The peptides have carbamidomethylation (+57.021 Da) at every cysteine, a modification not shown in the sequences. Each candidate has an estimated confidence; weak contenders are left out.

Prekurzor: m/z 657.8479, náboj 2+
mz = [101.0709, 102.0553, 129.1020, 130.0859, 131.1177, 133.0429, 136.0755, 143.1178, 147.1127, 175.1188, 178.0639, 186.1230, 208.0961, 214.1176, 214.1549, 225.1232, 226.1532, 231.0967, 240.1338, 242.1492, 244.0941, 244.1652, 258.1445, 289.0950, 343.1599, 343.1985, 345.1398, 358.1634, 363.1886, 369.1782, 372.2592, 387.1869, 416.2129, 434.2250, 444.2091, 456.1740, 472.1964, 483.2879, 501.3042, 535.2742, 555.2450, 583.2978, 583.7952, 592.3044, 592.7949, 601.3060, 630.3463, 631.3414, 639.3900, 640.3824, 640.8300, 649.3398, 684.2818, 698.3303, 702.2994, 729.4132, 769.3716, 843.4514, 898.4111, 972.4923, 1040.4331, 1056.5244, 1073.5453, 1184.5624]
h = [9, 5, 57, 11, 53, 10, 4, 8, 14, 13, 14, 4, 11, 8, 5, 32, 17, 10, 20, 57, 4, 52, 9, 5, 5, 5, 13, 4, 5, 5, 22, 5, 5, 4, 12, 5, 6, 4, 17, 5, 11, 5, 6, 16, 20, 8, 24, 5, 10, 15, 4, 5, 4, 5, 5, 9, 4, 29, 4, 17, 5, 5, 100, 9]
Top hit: IQTENVEEKPK, almost certain
Modifications: none
Elemental formula: C56H95N15O21
Monoisotopic mass: 1313.6827 Da
Bond coverage: 10 of 10
Source protein: Ubiquinone biosynthesis protein (MEDL_40798, A0A8S3TB03)
Species: Mytilus edulis
Peak identities: 147.1127 is y1+, 244.1652 is y2+, 372.2592 is y3+, 501.3042 is y4+, 630.3463 is y5+, 729.4132 is y6+, 843.4514 is y7+, 972.4923 is y8+, 1073.5453 is y9+, 601.3060 is y10++, 242.1492 is b2+, 343.1985 is b3+, 129.1020 is y1-H2O+, 130.0859 is y1-NH3+, 226.1532 is y2-H2O+, 483.2879 is y4-H2O+, 1056.5244 is y9-NH3+, 592.3044 is y10-H2O++, 592.7949 is y10-NH3++, 225.1232 is b2-NH3+, 214.1549 is a2+, 649.3398 is precursor-NH3++, 186.1230 is NV-CO internal, 214.1176 is NV internal, 231.0967 is TE internal, 240.1338 is EK-H2O internal, 244.0941 is EN internal, 258.1445 is EK internal, 343.1599 is ENV internal, 345.1398 is TEN internal, 358.1634 is VEE internal, 369.1782 is EEK-H2O internal, 387.1869 is EEK internal, 444.2091 is TENV internal, 101.0709 is immonium Q, 102.0553 is immonium E

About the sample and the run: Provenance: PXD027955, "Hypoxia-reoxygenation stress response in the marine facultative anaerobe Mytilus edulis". Organism: Mytilus edulis. Experimental condition: material: digestive gland mitochondria; extract: phosphoprotein enrichment; treatment: hypoxia-reoxygenation (10 min anoxia, 15 min reoxygenation). Proteins were subjected to digestion with trypsin. MS/MS acquired on Q Exactive.